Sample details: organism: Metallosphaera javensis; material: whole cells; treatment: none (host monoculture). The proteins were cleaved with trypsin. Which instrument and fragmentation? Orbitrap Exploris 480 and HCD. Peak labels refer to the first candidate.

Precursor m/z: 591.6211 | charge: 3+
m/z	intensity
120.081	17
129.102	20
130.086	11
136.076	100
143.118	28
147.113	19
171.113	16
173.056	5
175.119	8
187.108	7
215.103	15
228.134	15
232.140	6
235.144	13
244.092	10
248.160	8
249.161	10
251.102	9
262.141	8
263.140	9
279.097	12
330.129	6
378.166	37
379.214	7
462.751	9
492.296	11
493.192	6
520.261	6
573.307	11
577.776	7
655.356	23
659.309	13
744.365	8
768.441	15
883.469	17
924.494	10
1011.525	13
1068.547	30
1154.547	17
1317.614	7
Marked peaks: 147.113 is y1; 262.141 is y2; 924.494 is y7; 462.751 is y7^2+; 520.261 is y8^2+; 1154.547 is y9; 577.776 is y9^2+; 1317.614 is y10; 659.309 is y10^2+; 744.365 is y12^2+; 173.056 is b2; 129.102 is y1-H2O; 130.086 is y1-NH3; 120.081 is immonium F; 136.076 is immonium Y
Leading candidate: DGLGLYDDYRPVFDK
Chance of being right: 99%
Modifications: none
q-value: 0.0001
Precursor neutral mass: 1771.841 Da
Apparently also in the isolation window: LGGADLYLFGR [z=2] - 171.113 is b2; 175.119 is y1; 228.134 is b3; 232.140 is y2; 492.296 is y4; 655.356 is y5; 768.441 is y6; 883.469 is y7; 1011.525 is y9; 1068.547 is y10